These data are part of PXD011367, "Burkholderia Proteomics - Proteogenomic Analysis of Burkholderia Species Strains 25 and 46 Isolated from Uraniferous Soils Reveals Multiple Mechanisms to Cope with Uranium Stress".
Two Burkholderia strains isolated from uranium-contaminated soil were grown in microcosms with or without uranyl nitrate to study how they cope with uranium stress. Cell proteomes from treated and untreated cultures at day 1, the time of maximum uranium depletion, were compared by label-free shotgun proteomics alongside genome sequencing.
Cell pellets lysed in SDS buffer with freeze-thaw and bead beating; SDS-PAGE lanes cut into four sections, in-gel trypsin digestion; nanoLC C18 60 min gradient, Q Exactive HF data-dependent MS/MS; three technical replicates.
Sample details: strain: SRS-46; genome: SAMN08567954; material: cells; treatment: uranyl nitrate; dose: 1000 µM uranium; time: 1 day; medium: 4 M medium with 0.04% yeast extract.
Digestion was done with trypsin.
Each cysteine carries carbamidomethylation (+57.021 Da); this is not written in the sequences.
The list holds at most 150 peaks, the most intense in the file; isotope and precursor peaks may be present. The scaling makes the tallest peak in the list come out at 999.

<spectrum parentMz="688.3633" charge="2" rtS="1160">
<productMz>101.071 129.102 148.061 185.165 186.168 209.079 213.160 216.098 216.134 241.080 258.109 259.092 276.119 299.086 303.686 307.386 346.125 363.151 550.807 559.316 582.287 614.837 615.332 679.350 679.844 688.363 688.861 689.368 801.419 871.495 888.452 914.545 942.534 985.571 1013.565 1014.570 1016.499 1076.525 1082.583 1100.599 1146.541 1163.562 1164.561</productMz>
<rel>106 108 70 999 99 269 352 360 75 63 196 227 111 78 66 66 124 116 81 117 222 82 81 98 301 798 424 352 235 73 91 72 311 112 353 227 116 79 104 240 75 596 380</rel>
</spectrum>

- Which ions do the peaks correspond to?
  y1 = 148.061, y2 = 276.119, y3 = 363.151, y10 = 1076.525, y11 = 1163.562, y11²⁺ = 582.287, b2 = 213.160, b8 = 871.495, b9 = 942.534, b10 = 1013.565, b11 = 1100.599, b11²⁺ = 550.807, b12²⁺ = 614.837, y2-H2O = 258.109, y2-NH3 = 259.092, y3-NH3 = 346.125, y11-NH3 = 1146.541, b11-H2O = 1082.583, a2 = 185.165, a9 = 914.545, a10 = 985.571, precursor-H2O²⁺ = 679.350, precursor-NH3²⁺ = 679.844, precursor²⁺ = 688.363, int SQ = 216.098, int SK = 216.134, immonium Q = 101.071, a2 iso1 = 186.168, precursor²⁺ iso1 = 688.861, precursor²⁺ iso2 = 689.368, b10 iso1 = 1014.570, y11 iso1 = 1164.561

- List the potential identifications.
  1. LVSKDRTAAASQE (almost certain, 99%)

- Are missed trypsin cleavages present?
  The enzyme failed to cut after K4 and R6, giving a count of 2.

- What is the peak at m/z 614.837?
  m/z 614.837, ion b12²⁺, the first 12 residues (LVSKDRTAAASQ), charge 2+.

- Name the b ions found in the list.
  b2, b8, b9, b10, b11 and b12.